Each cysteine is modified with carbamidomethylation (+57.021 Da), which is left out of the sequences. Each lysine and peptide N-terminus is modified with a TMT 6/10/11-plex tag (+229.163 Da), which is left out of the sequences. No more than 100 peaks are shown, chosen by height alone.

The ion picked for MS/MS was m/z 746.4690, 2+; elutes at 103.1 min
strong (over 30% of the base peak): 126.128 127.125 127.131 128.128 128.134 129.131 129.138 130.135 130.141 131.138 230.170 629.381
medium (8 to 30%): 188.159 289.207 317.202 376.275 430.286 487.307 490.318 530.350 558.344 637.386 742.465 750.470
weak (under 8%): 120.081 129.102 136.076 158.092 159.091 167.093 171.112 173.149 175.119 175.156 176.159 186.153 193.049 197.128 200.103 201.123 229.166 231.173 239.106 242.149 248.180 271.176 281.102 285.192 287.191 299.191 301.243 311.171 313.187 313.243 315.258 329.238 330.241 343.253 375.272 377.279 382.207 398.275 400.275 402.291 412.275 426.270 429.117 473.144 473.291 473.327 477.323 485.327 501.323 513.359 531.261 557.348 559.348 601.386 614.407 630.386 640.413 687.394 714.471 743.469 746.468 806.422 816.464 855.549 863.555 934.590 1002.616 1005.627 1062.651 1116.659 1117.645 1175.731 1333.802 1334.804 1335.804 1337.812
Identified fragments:
m/z 120.08: imm. F
m/z 126.13: reporter
m/z 127.13: reporter
m/z 127.13: reporter
m/z 128.13: reporter
m/z 128.13: reporter
m/z 129.13: reporter
m/z 129.14: reporter
m/z 130.14: reporter
m/z 130.14: reporter
m/z 131.14: reporter
m/z 171.11: internal LG
m/z 200.10: internal GAA
m/z 230.17: tag ion
m/z 231.17: tag ion iso1
m/z 242.15: internal LGA
m/z 289.21: a1
m/z 313.19: internal LGAA
m/z 317.20: b1
m/z 376.28: y1
m/z 377.28: y1 iso1
m/z 402.29: a2
m/z 412.28: b2-H2O
m/z 430.29: b2
m/z 473.29: y2-NH3
m/z 487.31: b3
m/z 490.32: y2
m/z 530.35: a4
m/z 558.34: b4
m/z 559.35: b4 iso1
m/z 601.39: a5
m/z 629.38: b5
m/z 630.39: b5 iso1
m/z 637.39: y3
m/z 714.47: a6
m/z 742.47: b6
m/z 743.47: b6 iso1
m/z 746.47: precursor(2+)
m/z 750.47: y4
m/z 855.55: b7
m/z 863.56: y5
m/z 934.59: y6
m/z 1002.62: b8
m/z 1005.63: y7
m/z 1062.65: y8
m/z 1116.66: b9
m/z 1175.73: y9
Possible sequences:
1. SLGAAIIFNK, 99%
Formula: C64[13C]8H120N14[15N]2O17
Precursor mass error: +0.5 ppm
Share of listed intensity explained: 86%
Neutral mass: 1490.923 Da

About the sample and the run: Protease: trypsin. Recorded with HCD fragmentation (instrument: Q Exactive).